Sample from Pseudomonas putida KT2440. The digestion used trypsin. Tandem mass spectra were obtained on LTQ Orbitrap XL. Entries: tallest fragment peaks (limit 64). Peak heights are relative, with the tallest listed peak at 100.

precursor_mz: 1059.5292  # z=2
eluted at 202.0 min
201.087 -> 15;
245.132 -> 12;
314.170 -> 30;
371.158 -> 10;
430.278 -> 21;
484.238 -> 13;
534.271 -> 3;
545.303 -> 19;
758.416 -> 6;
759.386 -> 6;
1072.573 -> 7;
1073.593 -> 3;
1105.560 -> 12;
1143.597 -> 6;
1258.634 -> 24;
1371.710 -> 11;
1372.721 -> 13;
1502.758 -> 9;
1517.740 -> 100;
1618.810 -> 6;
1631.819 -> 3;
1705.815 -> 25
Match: EALVSTPWESSAVQVMVER (good, 90%)
Mods: none
Elemental formula: C92H148N24O31S
Calculated monoisotopic mass: 2117.0463 Da
Mass error: -1.2 ppm
Share of listed intensity explained: 56%
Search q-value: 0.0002
Source protein: DNA gyrase subunit A (gyrA, Q88M08)
Protein's organism: Pseudomonas putida
Annotated peaks:
ion	m/z
b2	201.087
b3	314.170
y4	534.271
y13++	759.386
y10	1105.560
y13	1517.740
y14	1618.810
y15	1705.815